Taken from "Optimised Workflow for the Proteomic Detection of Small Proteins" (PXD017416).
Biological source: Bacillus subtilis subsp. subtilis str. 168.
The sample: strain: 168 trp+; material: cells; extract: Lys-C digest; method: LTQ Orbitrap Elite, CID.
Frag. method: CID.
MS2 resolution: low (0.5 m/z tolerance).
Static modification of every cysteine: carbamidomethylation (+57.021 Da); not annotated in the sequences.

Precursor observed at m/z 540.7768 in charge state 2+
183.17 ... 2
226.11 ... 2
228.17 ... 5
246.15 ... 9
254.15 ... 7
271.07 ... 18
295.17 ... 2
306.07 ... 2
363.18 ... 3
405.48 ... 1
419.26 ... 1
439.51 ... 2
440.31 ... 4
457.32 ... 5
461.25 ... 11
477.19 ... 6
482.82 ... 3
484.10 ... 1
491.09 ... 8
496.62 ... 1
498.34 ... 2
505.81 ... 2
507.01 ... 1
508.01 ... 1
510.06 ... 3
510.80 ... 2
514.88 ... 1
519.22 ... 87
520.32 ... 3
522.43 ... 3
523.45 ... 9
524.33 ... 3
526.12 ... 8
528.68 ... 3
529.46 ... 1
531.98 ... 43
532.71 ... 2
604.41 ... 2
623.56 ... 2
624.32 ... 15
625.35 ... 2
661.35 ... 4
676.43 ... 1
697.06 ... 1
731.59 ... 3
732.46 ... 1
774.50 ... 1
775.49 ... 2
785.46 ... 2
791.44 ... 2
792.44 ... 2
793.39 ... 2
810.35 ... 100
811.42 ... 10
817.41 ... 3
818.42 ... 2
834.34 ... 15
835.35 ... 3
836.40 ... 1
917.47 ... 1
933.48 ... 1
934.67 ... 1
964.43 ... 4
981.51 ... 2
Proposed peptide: VK(+43.01)WFNSEK, probability 90%
Mods: carbamylation on K2; Chemical formula: C50H73N13O14; Error: -0.9 ppm; Share of listed intensity explained: 50%; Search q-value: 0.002; From protein: Cold shock protein CspB (cspB, P32081); Position in protein: 6-13; Observed mass: 1079.539 Da; Stretches of unproven order: S6-K8
Peaks accounted for:
  254.15 b2-NH3
  271.07 b2
  363.18 y3
  440.31 b3-NH3
  457.32 b3
  477.19 y4
  491.09 y7++
  531.98 parent-H2O++
  624.32 y5
  625.35 y5 13C
  810.35 y6
  811.42 y6 13C
  964.43 y7-NH3